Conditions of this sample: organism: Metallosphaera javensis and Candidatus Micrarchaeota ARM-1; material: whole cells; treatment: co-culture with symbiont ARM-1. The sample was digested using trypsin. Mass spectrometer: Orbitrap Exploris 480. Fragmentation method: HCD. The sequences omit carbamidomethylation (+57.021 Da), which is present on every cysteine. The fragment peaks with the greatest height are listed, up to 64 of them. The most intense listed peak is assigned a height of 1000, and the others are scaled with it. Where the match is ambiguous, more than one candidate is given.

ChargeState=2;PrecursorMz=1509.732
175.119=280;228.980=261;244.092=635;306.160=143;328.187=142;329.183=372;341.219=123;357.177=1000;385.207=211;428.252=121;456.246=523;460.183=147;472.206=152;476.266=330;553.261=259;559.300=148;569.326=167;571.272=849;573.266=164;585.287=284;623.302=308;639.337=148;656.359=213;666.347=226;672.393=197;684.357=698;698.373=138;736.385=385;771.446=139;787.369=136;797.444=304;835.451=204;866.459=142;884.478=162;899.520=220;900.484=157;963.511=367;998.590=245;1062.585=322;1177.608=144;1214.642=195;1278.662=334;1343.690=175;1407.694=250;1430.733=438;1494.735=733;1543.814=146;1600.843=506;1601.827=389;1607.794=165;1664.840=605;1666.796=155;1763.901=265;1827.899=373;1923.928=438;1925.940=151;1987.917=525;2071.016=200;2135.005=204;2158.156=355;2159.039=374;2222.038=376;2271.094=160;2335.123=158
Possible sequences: {"DAGLVDILSFCYGLSETDVQVLM(ox)GLMR": "confident"}
Molecular formula: C131H212N32O43S3
Share of listed intensity explained: 76%
Peak annotations:
175.12  y1
306.16  y2
476.27  y4
623.30  y5
736.39  y6
835.45  y7
963.51  y8
1062.59  y9
1177.61  y10
1278.66  y11
1407.69  y12
1494.74  y13
1607.79  y14
1664.84  y15
1827.90  y16
1987.92  y17
2135.01  y18
2222.04  y19
2335.12  y20
244.09  b3
357.18  b4
456.25  b5
571.27  b6
684.36  b7
797.44  b8
884.48  b9
559.30  y5-64
899.52  y8-64
1430.73  y13-64
1543.81  y14-64
1600.84  y15-64
1763.90  y16-64
1923.93  y17-64
553.26  b6-18
666.35  b7-18
866.46  b9-18
329.18  a4
428.25  a5
656.36  a7
328.19  internal LVD
341.22  internal QVL
385.21  internal GLVD